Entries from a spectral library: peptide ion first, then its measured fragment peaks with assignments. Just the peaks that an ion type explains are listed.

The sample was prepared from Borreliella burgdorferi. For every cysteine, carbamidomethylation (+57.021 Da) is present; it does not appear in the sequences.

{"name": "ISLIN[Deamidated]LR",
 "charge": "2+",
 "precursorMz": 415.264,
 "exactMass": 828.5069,
 "peakList": [[60.046, 13, "immonium S"], [86.098, 100, "immonium L/I"], [158.093, 2, "y1-NH3"], [173.130, 99, "a2"], [175.121, 12, "y1"], [199.182, 10, "LI-CO internal"], [201.125, 25, "b2"], [227.179, 1, "LI internal"], [229.120, 2, "IN[Deamidated] internal"], [271.178, 4, "y2-NH3"], [288.206, 82, "y2"], [342.207, 4, "LIN[Deamidated] internal"], [386.207, 2, "y3-NH3"], [403.233, 8, "y3"], [499.294, 1, "y4-NH3"], [516.319, 14, "y4"], [629.408, 9, "y5"]]}
How sure: secure